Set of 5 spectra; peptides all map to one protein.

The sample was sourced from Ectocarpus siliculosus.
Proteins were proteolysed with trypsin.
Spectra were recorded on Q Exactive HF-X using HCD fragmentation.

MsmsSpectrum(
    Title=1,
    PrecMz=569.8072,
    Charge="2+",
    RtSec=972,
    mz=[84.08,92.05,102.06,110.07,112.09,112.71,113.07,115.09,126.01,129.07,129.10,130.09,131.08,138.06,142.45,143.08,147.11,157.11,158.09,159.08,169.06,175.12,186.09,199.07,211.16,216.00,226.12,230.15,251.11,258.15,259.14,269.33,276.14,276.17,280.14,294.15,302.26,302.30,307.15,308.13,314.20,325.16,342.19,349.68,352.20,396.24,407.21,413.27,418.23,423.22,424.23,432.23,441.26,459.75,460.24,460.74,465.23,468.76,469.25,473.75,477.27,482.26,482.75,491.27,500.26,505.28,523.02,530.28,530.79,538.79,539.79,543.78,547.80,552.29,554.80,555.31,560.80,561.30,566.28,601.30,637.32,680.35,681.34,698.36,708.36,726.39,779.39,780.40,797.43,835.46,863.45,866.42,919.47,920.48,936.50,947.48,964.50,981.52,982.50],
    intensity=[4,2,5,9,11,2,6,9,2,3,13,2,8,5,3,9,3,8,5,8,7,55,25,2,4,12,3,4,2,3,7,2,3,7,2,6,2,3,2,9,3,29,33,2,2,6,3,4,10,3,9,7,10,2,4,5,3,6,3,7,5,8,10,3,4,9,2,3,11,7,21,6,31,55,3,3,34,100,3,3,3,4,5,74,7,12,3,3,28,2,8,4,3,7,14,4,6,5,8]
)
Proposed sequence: GQRVPTSHTR, very strong
Annotation: 110.07 = imm H, 112.09 = imm R-NH3, 157.11 = y1-H2O, 158.09 = a2, 169.06 = b2-NH3, 175.12 = y1, 186.09 = b2, 258.15 = y2-H2O, 259.14 = y2-NH3, 276.17 = y2, 314.20 = a3, 325.16 = b3-NH3, 342.19 = b3, 349.68 = y6++, 423.22 = b8-H2O++, 424.23 = b4-NH3, 432.23 = b8++, 441.26 = b4, 468.76 = y8-NH3++, 473.75 = b9-H2O++, 477.27 = y8++, 482.75 = b9++, 500.26 = y4, 560.80 = p-H2O++, 561.30 = p-NH3++, 601.30 = y5, 680.35 = y6-H2O, 681.34 = y6-NH3, 698.36 = y6, 726.39 = b7, 780.40 = y7-NH3, 797.43 = y7, 835.46 = a8, 863.45 = b8, 936.50 = y8-NH3, 947.48 = b9-NH3, 964.50 = b9

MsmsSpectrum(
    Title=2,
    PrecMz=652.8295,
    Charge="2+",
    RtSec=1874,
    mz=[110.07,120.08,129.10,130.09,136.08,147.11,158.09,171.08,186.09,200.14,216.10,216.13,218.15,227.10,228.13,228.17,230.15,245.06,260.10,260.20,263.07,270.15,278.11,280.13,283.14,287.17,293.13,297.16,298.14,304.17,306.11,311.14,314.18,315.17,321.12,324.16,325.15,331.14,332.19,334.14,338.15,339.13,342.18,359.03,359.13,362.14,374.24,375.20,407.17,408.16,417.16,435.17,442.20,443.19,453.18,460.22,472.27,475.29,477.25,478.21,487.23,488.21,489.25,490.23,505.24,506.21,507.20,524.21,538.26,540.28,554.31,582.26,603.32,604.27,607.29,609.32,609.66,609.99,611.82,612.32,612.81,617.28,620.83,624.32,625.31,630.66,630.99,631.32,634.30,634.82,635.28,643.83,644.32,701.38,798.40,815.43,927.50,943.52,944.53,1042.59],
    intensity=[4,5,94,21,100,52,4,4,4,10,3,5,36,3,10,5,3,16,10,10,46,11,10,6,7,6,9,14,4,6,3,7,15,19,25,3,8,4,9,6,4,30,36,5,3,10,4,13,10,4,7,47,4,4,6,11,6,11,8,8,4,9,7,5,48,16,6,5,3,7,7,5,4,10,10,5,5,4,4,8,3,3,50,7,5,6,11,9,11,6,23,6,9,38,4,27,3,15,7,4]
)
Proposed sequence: [Formyl]-SM[Oxidation]VKNPETNLK, strong
Annotation: 129.10 = y1-H2O, 130.09 = y1-NH3, 147.11 = y1, 245.06 = b2-H2O, 260.20 = y2, 263.07 = b2, 298.14 = b3-CH4SO, 334.14 = a3, 362.14 = b3, 374.24 = y3, 407.17 = b7-NH3++, 475.29 = y4, 489.25 = internal-M[Oxidation]VKN, 490.23 = b4, 540.28 = b5-CH4SO, 604.27 = b5, 620.83 = p-CH4SO++, 643.83 = p-H2O++, 644.32 = p-NH3++, 701.38 = y6, 798.40 = y7-NH3, 815.43 = y7, 943.52 = y8, 1042.59 = y9

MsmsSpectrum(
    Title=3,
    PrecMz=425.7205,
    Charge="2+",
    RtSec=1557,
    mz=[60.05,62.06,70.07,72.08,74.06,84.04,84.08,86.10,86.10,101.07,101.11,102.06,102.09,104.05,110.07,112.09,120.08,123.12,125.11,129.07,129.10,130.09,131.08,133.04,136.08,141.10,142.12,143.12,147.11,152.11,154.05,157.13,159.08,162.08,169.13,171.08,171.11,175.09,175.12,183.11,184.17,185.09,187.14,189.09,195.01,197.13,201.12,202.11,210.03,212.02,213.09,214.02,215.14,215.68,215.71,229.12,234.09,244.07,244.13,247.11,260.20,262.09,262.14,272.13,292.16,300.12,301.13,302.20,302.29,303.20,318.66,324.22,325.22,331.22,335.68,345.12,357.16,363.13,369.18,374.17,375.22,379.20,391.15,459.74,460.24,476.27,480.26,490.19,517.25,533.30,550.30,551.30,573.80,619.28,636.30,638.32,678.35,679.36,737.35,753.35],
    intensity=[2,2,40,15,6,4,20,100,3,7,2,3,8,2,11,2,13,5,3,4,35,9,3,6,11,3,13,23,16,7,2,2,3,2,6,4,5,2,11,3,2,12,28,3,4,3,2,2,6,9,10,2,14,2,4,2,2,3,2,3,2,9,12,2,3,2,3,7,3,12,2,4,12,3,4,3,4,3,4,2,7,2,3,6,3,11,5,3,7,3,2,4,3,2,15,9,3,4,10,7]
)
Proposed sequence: LTC[Carbamidomethyl]TLDK, very strong
Annotation: 74.06 = imm T, 84.08 = imm K-NH3, 86.10 = imm L/I, 101.11 = imm K, 129.10 = y1-H2O, 130.09 = y1-NH3, 133.04 = imm C(cam), 147.11 = y1, 187.14 = a2, 197.13 = b2-H2O, 215.14 = b2, 244.13 = y2-H2O, 262.14 = y2, 318.66 = y5++, 345.12 = internal-TC[Carbamidomethyl]T-H2O, 357.16 = b3-H2O, 363.13 = internal-TC[Carbamidomethyl]T, 369.18 = y6++, 375.22 = y3, 476.27 = y4, 490.19 = internal-C[Carbamidomethyl]TLD, 619.28 = y5-NH3, 636.30 = y5, 737.35 = y6

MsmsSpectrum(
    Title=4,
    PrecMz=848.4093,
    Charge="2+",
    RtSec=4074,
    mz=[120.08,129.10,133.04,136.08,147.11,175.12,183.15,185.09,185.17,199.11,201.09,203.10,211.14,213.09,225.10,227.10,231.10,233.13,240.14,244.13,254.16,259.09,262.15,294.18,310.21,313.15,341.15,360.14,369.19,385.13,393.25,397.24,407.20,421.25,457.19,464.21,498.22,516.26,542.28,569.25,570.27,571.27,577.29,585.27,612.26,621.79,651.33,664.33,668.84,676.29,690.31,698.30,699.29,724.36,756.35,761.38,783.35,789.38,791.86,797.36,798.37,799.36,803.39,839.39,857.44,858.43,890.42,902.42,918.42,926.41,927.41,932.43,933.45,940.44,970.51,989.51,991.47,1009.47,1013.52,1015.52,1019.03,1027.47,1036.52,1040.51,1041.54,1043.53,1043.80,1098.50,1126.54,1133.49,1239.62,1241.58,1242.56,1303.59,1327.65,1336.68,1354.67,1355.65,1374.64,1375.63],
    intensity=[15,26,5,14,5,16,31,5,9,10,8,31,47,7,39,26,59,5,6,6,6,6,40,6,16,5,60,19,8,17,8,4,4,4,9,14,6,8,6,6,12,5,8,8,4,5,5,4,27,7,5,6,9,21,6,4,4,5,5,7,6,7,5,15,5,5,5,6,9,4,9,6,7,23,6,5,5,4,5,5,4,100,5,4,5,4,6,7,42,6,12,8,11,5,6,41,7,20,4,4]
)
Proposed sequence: TEEPLVSTDFISDSR, very strong
Annotation: 120.08 = imm F, 175.12 = y1, 183.15 = internal-PL-CO, 199.11 = internal-EP-CO, 203.10 = a2, 211.14 = internal-PL, 213.09 = b2-H2O, 227.10 = internal-EP, 231.10 = b2, 259.09 = internal-EE, 262.15 = y2, 310.21 = internal-PLV, 360.14 = b3, 397.24 = internal-PLVS, 457.19 = b4, 464.21 = y4, 542.28 = a5, 570.27 = b5, 577.29 = y5, 651.33 = b6-H2O, 668.84 = y12++, 724.36 = y6, 789.38 = y14-NH3++, 839.39 = y7, 940.44 = y8, 1009.47 = y9-H2O, 1027.47 = y9, 1126.54 = y10, 1239.62 = y11, 1336.68 = y12

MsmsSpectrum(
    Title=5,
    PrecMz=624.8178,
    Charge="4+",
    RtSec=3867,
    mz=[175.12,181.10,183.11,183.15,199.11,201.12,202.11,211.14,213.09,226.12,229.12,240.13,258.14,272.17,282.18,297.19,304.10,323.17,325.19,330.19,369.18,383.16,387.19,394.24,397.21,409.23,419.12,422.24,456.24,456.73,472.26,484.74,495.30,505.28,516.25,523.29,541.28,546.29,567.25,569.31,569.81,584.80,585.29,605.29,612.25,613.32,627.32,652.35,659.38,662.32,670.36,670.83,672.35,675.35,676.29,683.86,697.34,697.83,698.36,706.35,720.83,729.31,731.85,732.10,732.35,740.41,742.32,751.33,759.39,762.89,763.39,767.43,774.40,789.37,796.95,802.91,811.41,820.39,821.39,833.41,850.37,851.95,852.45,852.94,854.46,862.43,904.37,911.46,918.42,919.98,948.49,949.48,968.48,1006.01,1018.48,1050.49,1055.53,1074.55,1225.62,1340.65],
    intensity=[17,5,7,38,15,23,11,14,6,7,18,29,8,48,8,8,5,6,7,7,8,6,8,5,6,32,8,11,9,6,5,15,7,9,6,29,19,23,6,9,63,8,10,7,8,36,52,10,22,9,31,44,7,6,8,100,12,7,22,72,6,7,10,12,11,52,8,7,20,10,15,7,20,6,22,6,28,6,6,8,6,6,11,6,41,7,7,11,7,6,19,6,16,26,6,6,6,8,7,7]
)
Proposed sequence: GTVEVDGMDLILDGQRVPTSHTR, very strong
Annotation: 175.12 = y1, 240.13 = b3-H2O, 258.14 = b3, 304.10 = internal-DGM, 387.19 = b4, 419.12 = internal-DGMD, 569.81 = y10++, 627.32 = y11++, 675.35 = y12-NH3++, 683.86 = y12++, 698.36 = y6, 740.41 = y13++, 796.95 = y14++, 854.46 = y15++, 904.37 = b9, 919.98 = y16++, 1006.01 = y18++, 1055.53 = y19++, 1225.62 = b12-H2O, 1340.65 = b13-H2O

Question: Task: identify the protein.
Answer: Glyceraldehyde-3-phosphate dehydrogenase (GAP, D7FSU9).

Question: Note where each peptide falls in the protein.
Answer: SMVKNPETNLK (63-73), GTVEVDGMDLILDGQRVPTSHTR (99-121), GQRVPTSHTR (112-121), LTCTLDK (287-293), TEEPLVSTDFISDSR (320-334).

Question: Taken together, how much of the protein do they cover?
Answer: 56 of 385 residues (15%).